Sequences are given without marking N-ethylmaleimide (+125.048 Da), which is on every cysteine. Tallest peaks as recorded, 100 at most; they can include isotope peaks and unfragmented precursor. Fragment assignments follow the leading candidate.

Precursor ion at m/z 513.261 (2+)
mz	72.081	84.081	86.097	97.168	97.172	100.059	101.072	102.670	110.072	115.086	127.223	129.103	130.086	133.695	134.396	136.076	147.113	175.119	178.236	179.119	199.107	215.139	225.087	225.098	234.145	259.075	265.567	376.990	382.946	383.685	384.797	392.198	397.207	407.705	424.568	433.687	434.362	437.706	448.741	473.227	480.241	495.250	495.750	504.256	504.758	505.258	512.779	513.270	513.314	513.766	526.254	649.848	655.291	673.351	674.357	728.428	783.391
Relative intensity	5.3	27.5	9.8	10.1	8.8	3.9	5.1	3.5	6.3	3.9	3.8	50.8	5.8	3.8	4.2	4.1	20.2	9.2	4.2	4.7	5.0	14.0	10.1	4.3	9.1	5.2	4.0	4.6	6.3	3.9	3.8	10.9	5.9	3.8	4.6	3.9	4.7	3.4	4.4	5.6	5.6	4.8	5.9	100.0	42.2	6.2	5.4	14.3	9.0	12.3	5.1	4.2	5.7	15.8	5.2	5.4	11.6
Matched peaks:
prec-H2O(2+) 504.256
y(1)-H2O 129.103
prec-H2O(2+)+i 504.758
K-NH3 immonium 84.081
y(1) 147.113
a(2) 215.139
y(6) 783.391
y(6)(2+) 392.198
L/I immonium 86.097
y(2) 234.145
prec-H2O(2+)+2i 505.258
y(3) 397.207
y(1)-NH3 130.086
y(5) 655.291
y(4) 526.254
y(7)(2+) 448.741
Y immonium 136.076
y(6)-NH3(2+) 383.685
Best hit: ELKEEYSK
Posterior probability: 0.99
Could also be: n/a
Bond coverage: 7 of 7; Organism: Drosophila melanogaster; Observed mass: 1024.507 Da

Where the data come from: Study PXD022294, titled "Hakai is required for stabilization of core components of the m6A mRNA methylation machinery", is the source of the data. The sample originates from Drosophila melanogaster. Proteolysis was carried out with trypsin. Acquisition: HCD on Q Exactive Plus.